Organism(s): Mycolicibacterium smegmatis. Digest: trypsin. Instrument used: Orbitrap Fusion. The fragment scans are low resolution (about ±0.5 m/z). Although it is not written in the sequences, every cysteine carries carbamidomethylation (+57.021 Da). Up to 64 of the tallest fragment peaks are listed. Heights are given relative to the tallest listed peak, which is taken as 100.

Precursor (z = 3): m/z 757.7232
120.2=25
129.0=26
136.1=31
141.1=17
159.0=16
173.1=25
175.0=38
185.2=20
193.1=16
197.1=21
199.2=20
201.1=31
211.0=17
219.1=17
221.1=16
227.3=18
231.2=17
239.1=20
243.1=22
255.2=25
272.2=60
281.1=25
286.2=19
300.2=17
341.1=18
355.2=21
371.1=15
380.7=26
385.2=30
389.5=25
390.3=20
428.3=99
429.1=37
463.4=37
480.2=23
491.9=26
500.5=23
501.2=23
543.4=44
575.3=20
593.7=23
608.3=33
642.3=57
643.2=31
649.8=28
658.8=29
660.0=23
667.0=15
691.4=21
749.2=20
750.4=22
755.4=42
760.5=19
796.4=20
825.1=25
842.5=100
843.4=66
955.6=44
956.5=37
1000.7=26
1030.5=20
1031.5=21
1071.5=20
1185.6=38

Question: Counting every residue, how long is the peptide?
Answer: It contains 21 residues.

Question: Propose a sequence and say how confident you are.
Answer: HTQLQTSFGANMLSIVDGVPR 99%

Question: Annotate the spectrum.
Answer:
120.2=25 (?)
129.0=26 (?)
136.1=31 (?)
141.1=17 (?)
159.0=16 (?)
173.1=25 (?)
175.0=38 (y1+)
185.2=20 (?)
193.1=16 (?)
197.1=21 (?)
199.2=20 (?)
201.1=31 (?)
211.0=17 (a2+)
219.1=17 (?)
221.1=16 (b2-H2O+)
227.3=18 (?)
231.2=17 (?)
239.1=20 (b2+)
243.1=22 (?)
255.2=25 (y2-NH3+)
272.2=60 (y2+)
281.1=25 (?)
286.2=19 (?)
300.2=17 (?)
341.1=18 (?)
355.2=21 (b6++)
371.1=15 (y3+)
380.7=26 (?)
385.2=30 (?)
389.5=25 (?)
390.3=20 (?)
428.3=99 (y4+)
429.1=37 (y4+ 13C)
463.4=37 (?)
480.2=23 (b4+)
491.9=26 (?)
500.5=23 (?)
501.2=23 (?)
543.4=44 (y5+)
575.3=20 (?)
593.7=23 (?)
608.3=33 (b5+)
642.3=57 (y6+)
643.2=31 (y6+ 13C)
649.8=28 (b12-H2O++)
658.8=29 (b12++)
660.0=23 (?)
667.0=15 (?)
691.4=21 (b6-H2O+)
749.2=20 (?)
750.4=22 (?)
755.4=42 (y7+)
760.5=19 (?)
796.4=20 (b7+)
825.1=25 (?)
842.5=100 (y8+)
843.4=66 (y8+ 13C)
955.6=44 (y9+)
956.5=37 (?)
1000.7=26 (b19++)
1030.5=20 (?)
1031.5=21 (?)
1071.5=20 (b10+)
1185.6=38 (b11+)

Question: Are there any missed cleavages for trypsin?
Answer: None present.